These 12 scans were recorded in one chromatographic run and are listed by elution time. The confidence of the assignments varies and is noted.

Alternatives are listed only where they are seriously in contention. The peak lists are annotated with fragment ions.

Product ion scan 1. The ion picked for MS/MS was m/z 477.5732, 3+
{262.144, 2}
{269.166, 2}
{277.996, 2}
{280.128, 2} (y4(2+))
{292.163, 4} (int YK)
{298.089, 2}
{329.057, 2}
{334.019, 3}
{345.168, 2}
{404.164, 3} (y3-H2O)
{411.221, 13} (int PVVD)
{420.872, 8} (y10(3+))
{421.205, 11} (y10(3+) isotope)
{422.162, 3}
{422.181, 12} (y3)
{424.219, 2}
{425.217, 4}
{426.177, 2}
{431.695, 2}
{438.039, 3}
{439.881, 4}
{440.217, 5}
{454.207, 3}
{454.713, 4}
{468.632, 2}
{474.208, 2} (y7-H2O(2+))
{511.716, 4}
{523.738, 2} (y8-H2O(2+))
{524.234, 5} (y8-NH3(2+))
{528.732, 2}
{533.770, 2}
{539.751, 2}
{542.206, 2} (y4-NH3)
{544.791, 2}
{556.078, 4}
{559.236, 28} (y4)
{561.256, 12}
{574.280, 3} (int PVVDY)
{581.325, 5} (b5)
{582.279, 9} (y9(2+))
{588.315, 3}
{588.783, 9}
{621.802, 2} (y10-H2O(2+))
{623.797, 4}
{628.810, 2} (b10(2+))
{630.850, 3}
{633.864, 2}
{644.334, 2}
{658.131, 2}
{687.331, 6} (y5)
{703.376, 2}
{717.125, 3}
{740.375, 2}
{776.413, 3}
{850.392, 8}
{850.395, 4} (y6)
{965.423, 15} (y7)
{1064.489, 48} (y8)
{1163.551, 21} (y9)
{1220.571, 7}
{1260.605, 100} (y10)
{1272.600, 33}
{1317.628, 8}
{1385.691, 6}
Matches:
1) [Carbamidomethyl]-LPVVDYKHC[Carbamidomethyl]SR, probability 70%
2) another sequence or form, probability 30%

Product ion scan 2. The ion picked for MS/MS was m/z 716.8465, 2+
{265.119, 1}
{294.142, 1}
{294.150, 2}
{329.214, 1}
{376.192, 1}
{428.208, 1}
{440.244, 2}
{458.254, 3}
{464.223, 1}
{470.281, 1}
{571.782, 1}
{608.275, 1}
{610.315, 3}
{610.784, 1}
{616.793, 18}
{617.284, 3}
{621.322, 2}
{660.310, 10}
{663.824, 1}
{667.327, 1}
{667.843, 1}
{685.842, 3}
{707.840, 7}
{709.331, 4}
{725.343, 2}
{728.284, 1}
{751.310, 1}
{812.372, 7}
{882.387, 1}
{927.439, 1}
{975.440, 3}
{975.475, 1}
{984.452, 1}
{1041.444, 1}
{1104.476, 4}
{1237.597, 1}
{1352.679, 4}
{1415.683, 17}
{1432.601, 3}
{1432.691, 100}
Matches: none found

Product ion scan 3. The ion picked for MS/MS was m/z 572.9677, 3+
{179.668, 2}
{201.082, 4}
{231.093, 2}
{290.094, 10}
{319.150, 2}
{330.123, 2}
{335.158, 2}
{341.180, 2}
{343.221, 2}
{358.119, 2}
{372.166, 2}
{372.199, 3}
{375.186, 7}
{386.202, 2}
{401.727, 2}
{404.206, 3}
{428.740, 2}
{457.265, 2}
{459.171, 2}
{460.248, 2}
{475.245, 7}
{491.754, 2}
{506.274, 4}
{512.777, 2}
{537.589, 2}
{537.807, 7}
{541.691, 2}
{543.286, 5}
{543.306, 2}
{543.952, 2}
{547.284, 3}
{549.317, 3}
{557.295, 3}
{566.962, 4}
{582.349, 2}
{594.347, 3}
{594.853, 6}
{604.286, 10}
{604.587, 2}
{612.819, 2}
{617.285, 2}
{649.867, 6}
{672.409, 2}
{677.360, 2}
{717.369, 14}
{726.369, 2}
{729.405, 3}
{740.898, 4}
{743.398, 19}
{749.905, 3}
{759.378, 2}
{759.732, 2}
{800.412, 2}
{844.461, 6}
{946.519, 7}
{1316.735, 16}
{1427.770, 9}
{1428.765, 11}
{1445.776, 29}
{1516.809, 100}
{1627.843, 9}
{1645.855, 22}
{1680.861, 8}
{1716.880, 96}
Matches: none found

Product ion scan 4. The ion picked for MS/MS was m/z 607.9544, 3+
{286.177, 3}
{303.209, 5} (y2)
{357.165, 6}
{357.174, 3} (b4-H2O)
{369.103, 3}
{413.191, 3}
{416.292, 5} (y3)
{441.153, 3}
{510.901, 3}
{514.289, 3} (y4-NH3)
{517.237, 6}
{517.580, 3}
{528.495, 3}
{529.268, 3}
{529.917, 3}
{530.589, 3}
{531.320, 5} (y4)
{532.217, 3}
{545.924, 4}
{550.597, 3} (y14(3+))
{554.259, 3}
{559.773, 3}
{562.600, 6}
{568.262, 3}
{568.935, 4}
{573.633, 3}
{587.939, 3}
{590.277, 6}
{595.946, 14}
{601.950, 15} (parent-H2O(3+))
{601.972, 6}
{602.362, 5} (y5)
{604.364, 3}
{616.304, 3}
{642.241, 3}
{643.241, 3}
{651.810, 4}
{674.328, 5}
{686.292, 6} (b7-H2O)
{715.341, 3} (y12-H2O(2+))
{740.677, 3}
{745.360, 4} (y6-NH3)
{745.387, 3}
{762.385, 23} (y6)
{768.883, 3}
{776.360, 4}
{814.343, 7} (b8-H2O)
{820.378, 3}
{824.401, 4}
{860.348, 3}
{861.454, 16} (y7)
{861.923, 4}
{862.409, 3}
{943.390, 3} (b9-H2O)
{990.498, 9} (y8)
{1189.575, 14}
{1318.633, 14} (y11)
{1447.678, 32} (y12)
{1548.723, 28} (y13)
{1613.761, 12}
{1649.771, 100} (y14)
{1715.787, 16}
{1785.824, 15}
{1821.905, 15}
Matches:
1) TATTEQ[Deamidated]AQEVC[Carbamidomethyl]ADIRK, probability 95%

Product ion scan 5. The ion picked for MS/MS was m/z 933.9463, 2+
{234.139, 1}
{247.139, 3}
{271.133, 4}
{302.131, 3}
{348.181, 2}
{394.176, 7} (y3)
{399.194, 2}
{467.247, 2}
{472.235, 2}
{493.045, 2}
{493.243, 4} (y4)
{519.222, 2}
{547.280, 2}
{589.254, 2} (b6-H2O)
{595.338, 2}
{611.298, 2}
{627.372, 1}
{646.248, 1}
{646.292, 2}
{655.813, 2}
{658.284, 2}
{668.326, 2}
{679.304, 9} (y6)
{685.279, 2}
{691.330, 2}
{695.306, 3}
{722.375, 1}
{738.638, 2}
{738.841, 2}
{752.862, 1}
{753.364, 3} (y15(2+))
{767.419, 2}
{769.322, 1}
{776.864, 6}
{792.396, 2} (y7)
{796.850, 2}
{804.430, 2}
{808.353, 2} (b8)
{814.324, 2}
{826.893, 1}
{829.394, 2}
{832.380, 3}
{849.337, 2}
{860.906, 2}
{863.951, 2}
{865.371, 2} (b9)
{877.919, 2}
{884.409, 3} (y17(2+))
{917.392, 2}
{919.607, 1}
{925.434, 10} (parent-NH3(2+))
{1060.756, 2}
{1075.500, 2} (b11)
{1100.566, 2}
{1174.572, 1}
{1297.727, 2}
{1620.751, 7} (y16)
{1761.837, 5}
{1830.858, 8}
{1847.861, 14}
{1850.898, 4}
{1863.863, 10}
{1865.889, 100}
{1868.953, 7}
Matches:
1) VFDGTSSNGPLLGQ[Deamidated]VC[Carbamidomethyl]SK, probability 95%

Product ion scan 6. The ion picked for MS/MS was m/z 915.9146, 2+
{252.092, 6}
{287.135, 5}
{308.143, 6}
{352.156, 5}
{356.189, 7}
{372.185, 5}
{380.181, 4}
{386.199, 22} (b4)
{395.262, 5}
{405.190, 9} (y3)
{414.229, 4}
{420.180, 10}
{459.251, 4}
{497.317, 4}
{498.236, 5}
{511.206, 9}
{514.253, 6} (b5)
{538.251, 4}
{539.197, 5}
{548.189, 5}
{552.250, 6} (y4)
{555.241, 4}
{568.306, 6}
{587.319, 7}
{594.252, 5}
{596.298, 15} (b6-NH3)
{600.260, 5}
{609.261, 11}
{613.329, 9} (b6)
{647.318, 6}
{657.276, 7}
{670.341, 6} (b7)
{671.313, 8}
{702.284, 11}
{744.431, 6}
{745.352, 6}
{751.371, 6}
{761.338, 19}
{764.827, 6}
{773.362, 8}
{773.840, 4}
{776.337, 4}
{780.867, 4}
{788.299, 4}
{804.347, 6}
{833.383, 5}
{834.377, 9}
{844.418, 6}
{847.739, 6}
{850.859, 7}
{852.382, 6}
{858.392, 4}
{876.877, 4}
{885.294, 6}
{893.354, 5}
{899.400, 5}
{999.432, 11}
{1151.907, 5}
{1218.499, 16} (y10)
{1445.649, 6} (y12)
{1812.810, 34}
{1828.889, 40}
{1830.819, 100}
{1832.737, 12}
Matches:
1) GTNIQVGAEN[Deamidated]MYFEEK, probability 45%
2) GTNIQVGAENMYFEEK at M+1, probability 5%
3) another sequence or form, probability 50%

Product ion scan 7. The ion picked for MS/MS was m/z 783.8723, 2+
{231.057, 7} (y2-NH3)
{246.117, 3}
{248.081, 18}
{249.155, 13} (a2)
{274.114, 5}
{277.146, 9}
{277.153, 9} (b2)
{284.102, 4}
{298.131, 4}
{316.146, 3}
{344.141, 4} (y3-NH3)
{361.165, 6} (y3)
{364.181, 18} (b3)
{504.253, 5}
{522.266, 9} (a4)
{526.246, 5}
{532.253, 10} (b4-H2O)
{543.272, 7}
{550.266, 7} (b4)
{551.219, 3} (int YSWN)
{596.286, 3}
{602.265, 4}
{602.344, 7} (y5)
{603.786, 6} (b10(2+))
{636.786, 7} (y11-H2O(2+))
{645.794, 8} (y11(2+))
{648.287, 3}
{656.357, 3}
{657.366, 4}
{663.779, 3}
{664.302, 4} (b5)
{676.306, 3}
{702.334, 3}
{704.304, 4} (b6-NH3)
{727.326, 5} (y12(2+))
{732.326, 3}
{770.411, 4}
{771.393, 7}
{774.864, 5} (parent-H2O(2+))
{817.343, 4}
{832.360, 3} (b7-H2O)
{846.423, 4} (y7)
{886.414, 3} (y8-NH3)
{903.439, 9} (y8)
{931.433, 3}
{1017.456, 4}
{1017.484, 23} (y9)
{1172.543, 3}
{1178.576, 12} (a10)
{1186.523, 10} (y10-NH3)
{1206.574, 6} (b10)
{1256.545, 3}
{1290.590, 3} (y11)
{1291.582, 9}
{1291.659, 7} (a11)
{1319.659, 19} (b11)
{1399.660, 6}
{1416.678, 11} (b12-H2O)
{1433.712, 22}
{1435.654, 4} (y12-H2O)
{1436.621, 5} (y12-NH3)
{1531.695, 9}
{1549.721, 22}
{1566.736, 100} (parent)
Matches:
1) LYSWNGEDKLIN[Deamidated]N, probability 90%
2) LYSWNGEDKLINN[Deamidated], probability 10%

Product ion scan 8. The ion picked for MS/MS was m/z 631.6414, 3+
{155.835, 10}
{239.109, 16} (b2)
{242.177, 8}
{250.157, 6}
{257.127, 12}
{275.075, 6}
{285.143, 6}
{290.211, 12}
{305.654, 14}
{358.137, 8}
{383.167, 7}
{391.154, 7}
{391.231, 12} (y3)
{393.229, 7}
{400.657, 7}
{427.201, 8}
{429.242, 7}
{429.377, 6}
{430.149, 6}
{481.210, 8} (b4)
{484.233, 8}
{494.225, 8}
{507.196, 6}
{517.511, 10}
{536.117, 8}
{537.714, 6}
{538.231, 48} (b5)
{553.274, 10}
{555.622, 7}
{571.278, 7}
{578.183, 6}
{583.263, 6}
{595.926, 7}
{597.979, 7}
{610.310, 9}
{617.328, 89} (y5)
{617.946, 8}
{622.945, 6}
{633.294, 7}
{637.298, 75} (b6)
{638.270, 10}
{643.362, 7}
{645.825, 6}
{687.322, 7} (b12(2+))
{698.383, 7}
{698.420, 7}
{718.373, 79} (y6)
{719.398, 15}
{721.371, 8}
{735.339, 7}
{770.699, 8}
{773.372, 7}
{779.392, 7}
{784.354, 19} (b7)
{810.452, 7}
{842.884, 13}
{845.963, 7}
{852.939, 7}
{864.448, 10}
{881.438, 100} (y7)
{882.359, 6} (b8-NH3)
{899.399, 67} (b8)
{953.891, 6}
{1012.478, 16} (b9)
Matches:
1) THNQGVFDIYTPEMKL, probability 99%

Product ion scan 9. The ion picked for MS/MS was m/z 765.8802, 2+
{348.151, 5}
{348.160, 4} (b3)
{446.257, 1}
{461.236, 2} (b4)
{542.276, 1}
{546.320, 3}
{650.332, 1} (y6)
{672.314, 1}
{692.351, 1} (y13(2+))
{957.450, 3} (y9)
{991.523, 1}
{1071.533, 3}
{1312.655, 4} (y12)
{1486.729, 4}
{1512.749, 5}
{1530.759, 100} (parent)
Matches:
1) FAELLGEVVTDSTK with a sodium ion in place of a proton (+21.982 Da); the site is not settled, probability 40%
2) another sequence or form, probability 60%

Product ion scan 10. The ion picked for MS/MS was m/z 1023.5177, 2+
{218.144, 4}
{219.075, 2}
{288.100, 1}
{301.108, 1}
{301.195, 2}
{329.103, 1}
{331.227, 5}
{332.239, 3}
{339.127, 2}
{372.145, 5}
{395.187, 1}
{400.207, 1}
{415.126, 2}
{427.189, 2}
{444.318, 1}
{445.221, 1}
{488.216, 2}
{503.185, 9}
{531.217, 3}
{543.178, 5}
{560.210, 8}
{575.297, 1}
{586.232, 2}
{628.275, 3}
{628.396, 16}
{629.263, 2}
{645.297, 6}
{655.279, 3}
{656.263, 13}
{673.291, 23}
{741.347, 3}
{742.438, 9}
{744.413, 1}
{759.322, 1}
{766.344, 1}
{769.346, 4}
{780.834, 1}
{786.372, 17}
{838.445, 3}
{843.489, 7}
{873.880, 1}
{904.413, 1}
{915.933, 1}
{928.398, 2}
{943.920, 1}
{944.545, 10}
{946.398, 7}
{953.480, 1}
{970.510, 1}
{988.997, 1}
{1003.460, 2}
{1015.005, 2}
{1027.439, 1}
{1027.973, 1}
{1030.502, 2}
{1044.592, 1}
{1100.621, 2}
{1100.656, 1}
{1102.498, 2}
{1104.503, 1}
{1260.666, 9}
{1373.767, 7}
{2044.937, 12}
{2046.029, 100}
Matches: unassigned

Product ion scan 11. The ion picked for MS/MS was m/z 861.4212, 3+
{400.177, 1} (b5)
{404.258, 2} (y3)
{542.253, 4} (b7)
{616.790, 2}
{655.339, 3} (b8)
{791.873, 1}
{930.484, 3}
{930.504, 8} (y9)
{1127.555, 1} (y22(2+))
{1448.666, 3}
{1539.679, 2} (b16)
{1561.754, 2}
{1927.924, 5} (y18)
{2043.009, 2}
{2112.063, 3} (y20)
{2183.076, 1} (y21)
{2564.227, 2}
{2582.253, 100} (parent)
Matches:
1) AADAAAAIGEGLQAFC[Carbamidomethyl]IPGSVADTRK plus a sodium ion in place of a proton (+21.982 Da), site not determined, probability 40%
2) another sequence or form, probability 60%

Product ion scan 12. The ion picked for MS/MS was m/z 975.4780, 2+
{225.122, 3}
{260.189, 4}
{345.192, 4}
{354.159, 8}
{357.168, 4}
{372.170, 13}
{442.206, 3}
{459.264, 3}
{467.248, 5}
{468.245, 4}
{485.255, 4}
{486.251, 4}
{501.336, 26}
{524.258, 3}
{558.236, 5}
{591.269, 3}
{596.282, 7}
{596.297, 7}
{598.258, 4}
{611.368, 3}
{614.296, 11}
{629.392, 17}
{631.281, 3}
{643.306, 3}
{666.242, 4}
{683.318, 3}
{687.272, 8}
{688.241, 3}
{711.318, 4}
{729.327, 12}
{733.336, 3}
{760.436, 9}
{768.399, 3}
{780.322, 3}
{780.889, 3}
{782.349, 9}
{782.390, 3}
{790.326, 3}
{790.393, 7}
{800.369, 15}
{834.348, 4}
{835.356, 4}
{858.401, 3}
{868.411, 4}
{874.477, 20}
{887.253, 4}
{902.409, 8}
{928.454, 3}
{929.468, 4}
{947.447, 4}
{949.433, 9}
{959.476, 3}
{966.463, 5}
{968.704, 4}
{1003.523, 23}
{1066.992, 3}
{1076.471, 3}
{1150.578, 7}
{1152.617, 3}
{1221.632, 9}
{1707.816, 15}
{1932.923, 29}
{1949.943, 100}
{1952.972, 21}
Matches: none found

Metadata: The protease used was trypsin.